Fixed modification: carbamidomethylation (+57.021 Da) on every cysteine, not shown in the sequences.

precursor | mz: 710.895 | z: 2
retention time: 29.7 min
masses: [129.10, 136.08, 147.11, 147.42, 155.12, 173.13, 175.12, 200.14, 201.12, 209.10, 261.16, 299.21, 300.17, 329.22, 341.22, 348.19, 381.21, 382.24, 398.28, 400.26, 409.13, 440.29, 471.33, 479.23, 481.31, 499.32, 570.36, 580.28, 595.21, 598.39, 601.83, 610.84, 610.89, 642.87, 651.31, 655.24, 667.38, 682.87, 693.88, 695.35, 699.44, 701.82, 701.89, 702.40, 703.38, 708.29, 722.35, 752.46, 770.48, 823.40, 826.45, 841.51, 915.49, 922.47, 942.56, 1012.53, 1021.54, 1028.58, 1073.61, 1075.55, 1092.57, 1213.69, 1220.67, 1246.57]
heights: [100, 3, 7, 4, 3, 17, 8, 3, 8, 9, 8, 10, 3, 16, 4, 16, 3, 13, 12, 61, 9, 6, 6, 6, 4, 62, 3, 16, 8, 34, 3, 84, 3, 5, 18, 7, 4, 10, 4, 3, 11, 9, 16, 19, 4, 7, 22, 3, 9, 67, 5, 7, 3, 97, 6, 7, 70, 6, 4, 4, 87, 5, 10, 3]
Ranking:
#1 SLKAVVTAATMSNK | 99%
Elemental formula: C60H109N17O20S; Share of listed intensity explained: 87%
Ion assignments: y1-H2O = 129.10, y1 = 147.11, a2 = 173.13, int KA = 200.14, b2 = 201.12, y2 = 261.16, int KAV = 299.21, b3 = 329.22, b7-H2O++ = 341.22, y3 = 348.19, b4-H2O = 382.24, int KAVV = 398.28, b4 = 400.26, a5 = 471.33, y4 = 479.23, b5-H2O = 481.31, b5 = 499.32, y5 = 580.28, b6 = 598.39, y12-H2O++ = 601.83, y12++ = 610.84, y6 = 651.31, y13++ = 667.38, b7 = 699.44, precursor-H2O++ = 701.89, precursor-H2O++ M+1 = 702.40, y7 = 722.35, b8-H2O = 752.46, b8 = 770.48, y8 = 823.40, b9 = 841.51, y9 = 922.47, b10 = 942.56, y10 = 1021.54, b11 = 1073.61, y11-NH3 = 1075.55, y11 = 1092.57, y12 = 1220.67

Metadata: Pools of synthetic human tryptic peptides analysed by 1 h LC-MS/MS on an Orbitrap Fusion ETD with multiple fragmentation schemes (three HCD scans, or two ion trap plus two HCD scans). Recorded for this sample: run type: standard. Acquired with HCD fragmentation. The sample consists of synthetic peptides.